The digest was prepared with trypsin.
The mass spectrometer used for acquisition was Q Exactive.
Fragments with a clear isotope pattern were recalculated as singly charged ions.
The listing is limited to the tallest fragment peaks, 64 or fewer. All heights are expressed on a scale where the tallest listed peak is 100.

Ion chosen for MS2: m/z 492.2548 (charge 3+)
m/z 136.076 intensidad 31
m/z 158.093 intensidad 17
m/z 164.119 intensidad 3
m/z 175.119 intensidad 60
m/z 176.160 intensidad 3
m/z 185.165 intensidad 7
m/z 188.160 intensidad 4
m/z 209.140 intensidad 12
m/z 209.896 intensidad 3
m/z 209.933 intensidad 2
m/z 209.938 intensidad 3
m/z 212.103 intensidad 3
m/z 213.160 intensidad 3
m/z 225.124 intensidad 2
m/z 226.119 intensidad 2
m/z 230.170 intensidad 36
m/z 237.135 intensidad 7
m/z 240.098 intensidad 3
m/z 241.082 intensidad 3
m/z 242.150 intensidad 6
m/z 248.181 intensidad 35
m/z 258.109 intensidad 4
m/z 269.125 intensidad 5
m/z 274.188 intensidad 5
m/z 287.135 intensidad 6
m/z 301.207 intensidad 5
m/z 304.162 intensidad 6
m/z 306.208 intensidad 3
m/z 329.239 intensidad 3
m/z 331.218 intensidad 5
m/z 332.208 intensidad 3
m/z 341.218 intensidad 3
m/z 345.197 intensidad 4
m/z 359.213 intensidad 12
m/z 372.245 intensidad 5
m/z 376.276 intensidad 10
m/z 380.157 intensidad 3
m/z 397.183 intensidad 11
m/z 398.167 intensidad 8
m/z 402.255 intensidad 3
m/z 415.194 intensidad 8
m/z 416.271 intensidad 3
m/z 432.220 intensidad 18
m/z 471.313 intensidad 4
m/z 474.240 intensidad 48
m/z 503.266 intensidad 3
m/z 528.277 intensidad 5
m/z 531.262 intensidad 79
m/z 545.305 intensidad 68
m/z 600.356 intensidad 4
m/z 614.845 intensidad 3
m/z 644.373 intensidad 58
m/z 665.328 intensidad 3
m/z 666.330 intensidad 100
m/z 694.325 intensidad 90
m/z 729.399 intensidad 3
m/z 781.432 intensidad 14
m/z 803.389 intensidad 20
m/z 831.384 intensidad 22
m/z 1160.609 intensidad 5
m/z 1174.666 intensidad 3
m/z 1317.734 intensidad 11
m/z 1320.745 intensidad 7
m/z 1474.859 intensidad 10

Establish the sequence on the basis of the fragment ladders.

Neutral mass 1473.743 Da (precursor m/z 492.2548, 3+).

Reading from the C-terminal end, the y series starts at water plus a proton (19.018):
y1 175.119: +156.101 = R
y2 304.162: +129.043 = E
y3 432.220: +128.058 = Q
y4 545.305: +113.085 = L/I
y5 644.373: +99.068 = V
y6 781.432: +137.059 = H
Last y ion to MH+: 693.32 = an unread stretch

b series, N-terminal end first, starting from the mass of a proton (1.007):
b1 359.213: +358.206 = E with the terminal +229.16
b2 474.240: +115.027 = D
b3 531.262: +57.022 = G
b4 694.325: +163.063 = Y
b5 831.384: +137.059 = H

Match: [TMT6plex]-EDGYHVIQER, calculated mass 1473.741 Da. The mass differences alone cannot distinguish L from I.

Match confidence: 0.99
Ions assigned:
175.119  y1
304.162  y2
432.220  y3
545.305  y4
644.373  y5
781.432  y6
359.213  b1
474.240  b2
531.262  b3
694.325  b4
831.384  b5
158.093  y1-17
287.135  y2-17
415.194  y3-17
528.277  y4-17
331.218  a1
503.266  a3
666.330  a4
803.389  a5
185.165  internal-VI-28
209.140  internal-HV-28
213.160  internal-VI
237.135  internal-HV
240.098  internal-QE-18
242.150  internal-IQ
258.109  internal-QE
341.218  internal-VIQ
136.076  immonium Y
230.170  tag ion